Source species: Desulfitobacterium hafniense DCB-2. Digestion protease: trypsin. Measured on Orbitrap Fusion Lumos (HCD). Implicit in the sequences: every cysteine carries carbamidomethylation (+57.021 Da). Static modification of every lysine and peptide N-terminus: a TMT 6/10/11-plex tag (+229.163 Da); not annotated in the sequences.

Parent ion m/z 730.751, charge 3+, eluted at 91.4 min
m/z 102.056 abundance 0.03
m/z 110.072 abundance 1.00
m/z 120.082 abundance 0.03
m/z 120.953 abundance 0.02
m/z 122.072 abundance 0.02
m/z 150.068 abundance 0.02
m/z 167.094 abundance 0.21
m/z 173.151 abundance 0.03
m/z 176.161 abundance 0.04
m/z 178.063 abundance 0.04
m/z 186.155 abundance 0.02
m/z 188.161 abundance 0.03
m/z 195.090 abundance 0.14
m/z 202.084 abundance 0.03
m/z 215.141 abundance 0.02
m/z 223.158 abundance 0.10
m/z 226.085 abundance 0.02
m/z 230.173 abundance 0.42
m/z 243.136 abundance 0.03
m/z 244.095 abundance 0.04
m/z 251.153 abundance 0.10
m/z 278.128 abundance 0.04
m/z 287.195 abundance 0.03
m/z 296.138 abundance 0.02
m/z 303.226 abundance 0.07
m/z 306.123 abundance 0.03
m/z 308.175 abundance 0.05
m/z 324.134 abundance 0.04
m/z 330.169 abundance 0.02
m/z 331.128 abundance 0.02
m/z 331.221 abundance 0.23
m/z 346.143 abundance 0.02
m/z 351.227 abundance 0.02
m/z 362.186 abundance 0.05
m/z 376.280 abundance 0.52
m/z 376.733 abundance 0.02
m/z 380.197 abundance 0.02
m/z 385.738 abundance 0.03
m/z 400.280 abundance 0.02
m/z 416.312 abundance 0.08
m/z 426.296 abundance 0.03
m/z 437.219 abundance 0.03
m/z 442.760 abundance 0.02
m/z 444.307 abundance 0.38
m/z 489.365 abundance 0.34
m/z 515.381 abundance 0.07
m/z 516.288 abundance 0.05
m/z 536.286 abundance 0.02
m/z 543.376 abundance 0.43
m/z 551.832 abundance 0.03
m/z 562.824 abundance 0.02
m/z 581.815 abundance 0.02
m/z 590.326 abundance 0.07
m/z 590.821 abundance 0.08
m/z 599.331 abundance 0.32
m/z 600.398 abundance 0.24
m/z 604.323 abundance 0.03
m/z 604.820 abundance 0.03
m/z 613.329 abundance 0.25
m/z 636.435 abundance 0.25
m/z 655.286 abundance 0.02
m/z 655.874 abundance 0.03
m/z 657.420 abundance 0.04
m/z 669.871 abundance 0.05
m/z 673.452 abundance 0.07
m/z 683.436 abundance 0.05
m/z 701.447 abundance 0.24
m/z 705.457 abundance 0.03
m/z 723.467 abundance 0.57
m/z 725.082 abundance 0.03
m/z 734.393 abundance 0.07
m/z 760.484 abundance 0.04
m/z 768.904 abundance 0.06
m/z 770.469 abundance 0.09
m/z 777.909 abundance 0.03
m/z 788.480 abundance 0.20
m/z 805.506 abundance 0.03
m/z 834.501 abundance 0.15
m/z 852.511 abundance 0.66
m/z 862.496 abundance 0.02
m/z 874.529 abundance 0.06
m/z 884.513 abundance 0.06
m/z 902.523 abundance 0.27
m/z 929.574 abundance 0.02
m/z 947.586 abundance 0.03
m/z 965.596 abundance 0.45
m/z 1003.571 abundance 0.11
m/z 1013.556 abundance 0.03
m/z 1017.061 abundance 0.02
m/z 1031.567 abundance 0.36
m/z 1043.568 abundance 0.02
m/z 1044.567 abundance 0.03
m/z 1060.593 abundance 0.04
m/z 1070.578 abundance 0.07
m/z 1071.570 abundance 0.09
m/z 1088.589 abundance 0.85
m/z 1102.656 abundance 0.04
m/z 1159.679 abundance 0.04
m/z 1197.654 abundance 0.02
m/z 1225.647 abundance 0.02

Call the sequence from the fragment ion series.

Precursor (3+) at m/z 730.751: neutral mass 2189.231 Da.

y series, read from the C-terminus, beginning at water plus a proton (19.018):
y1 376.280: +357.262 = K(+229.16)
y2 489.365: +113.085 = L/I
y3 636.435: +147.070 = F
y4 723.467: +87.032 = S
y5 852.511: +129.044 = E
y6 965.596: +113.085 = L/I
y7 1102.656: +137.060 = H
y8 1159.679: +57.023 = G
Going from the last y ion to the whole peptide (MH+): 1030.56 = a gap, left open

b ladder (N-terminus first), start = proton (1.007):
b1 331.221: +330.214 = T with the terminal +229.16
b2 444.307: +113.086 = L/I
b3 543.376: +99.069 = V
b4 600.398: +57.022 = G
b5 701.447: +101.049 = T
b6 788.480: +87.033 = S
b7 902.523: +114.043 = N
b8 1031.567: +129.044 = E
b9 1088.589: +57.022 = G
b10 1225.647: +137.058 = H

The sequence assigned to this spectrum is TLVGTSNEGHLESFLK, and its computed mass is 2189.210 Da. The masses do not tell L from I, so that choice is not read from the ladders.

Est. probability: 0.99
Peak labels: 376.280 (y1), 489.365 (y2), 636.435 (y3), 723.467 (y4), 852.511 (y5), 965.596 (y6), 1102.656 (y7), 551.832 (y7(2+)), 1159.679 (y8), 331.221 (b1), 444.307 (b2), 543.376 (b3), 600.398 (b4), 701.447 (b5), 788.480 (b6), 902.523 (b7), 1031.567 (b8), 1088.589 (b9), 1225.647 (b10), 613.329 (b10(2+)), 669.871 (b11(2+)), 734.393 (b12(2+)), 777.909 (b13(2+)), 705.457 (y4-18), 834.501 (y5-18), 947.586 (y6-18), 426.296 (b2-18), 683.436 (b5-18), 770.469 (b6-18), 884.513 (b7-18), 1013.556 (b8-18), 1070.578 (b9-18), 1071.570 (b9-17), 604.323 (b10-18(2+)), 604.820 (b10-17(2+)), 768.904 (b13-18(2+)), 303.226 (a1), 416.312 (a2), 515.381 (a3), 673.452 (a5), 760.484 (a6), 874.529 (a7), 1003.571 (a8), 1060.593 (a9), 1197.654 (a10), 725.082 (precursor-17(3+)), 167.094 (internal-GH-28), 195.090 (internal-GH), 202.084 (internal-SN), 215.141 (internal-LE-28), 223.158 (internal-HL-28), 226.085 (internal-NE-18), 243.136 (internal-LE), 244.095 (internal-NE), 251.153 (internal-HL), 306.123 (internal-EGH-18), 308.175 (internal-GHL), 324.134 (internal-EGH), 330.169 (internal-LES), 331.128 (internal-SNE), 362.186 (internal-HLE-18), 380.197 (internal-HLE), 437.219 (internal-EGHL), 102.056 (imm(E)), 110.072 (imm(H)), 120.082 (imm(F)), 230.173 (cleaved tag)